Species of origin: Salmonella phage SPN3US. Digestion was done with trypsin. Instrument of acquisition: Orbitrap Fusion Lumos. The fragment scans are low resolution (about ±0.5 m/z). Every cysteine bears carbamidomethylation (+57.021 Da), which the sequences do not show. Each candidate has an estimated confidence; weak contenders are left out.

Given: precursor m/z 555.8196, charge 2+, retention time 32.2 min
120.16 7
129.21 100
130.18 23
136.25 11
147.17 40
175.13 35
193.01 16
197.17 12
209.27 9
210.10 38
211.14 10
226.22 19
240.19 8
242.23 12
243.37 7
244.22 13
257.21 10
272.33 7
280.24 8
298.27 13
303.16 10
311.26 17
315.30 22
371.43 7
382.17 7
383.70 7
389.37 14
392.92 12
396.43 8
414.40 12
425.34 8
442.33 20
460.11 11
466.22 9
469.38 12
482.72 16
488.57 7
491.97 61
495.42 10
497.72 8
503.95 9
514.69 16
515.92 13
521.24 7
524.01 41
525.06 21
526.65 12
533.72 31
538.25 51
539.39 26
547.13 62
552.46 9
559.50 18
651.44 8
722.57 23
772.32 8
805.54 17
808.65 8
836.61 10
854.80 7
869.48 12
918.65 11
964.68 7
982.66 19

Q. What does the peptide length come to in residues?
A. It contains 9 residues.

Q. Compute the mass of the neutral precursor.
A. Evaluating 2 × (m/z − 1.00728) gives 1109.625 Da.

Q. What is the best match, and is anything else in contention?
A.
* KLM(+15.99)AVYNKK (prob. 99%)

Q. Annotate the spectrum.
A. 129.21 = y1-H2O, 136.25 = Imm-Y, 147.17 = y1, 242.23 = b2, 280.24 = b5++, 389.37 = b3 or y3, 442.33 = b4-H2O, 491.97 = y8++, 547.13 = p-H2O++, 552.46 = y4, 559.50 = b5, 651.44 = y5, 722.57 = y6, 836.61 = b7, 869.48 = y7, 964.68 = b8, 982.66 = y8

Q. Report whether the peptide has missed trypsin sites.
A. 2: after K1 and K8.

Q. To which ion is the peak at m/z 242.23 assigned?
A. Ion b2 is the peak at m/z 242.23: the first 2 residues (KL), charge 1+.

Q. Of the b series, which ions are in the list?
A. b2, b5, b7 and b8.